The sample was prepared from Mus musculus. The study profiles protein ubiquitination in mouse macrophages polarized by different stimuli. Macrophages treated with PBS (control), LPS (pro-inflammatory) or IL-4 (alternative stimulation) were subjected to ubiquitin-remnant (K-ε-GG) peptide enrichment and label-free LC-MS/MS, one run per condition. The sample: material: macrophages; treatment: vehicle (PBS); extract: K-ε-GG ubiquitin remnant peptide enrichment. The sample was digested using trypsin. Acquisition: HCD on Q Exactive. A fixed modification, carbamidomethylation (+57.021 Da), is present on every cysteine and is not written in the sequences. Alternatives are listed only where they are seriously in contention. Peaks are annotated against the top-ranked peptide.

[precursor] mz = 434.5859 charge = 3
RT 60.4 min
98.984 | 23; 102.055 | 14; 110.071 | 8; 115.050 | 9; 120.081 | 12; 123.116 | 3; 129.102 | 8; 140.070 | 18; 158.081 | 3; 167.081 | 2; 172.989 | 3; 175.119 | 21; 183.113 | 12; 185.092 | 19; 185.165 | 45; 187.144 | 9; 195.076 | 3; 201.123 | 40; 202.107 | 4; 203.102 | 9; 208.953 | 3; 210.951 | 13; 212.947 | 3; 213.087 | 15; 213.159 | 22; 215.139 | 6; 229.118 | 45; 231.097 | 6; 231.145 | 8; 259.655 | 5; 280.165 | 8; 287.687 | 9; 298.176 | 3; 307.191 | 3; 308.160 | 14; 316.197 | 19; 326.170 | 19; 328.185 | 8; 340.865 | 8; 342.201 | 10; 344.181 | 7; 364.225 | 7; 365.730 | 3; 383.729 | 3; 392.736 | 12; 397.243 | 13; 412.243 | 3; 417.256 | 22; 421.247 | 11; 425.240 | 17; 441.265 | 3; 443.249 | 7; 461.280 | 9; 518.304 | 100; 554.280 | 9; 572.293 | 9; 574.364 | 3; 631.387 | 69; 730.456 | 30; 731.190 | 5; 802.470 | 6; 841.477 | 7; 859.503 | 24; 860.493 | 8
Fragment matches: 175.12 -> y1, 417.26 -> y2, 518.30 -> y3, 259.66 -> y3++, 631.39 -> y4, 316.20 -> y4++, 730.46 -> y5, 365.73 -> y5++, 859.50 -> y6, 231.10 -> b2, 344.18 -> b3, 443.25 -> b4, 572.29 -> b5, 307.19 -> y4-H2O++, 421.25 -> y6-H2O++, 213.09 -> b2-H2O, 326.17 -> b3-H2O, 425.24 -> b4-H2O, 554.28 -> b5-H2O, 102.06 -> a1, 203.10 -> a2, 185.17 -> int. LV-CO, 187.14 -> int. TL-CO, 201.12 -> int. VE-CO, 213.16 -> int. LV, 215.14 -> int. TL, 229.12 -> int. VE, 328.19 -> int. VEV, 342.20 -> int. LVE
Best hit: ETLVEVLTK(gg)R
Chance of being right: 99%
Next best: -
Formula: C56H100N16O19
Calculated mass: 1300.7351 Da
Error: +0.6 ppm
Share of listed intensity explained: 69%
Bonds covered: 8 of 9
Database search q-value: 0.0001
Measured neutral mass: 1300.736 Da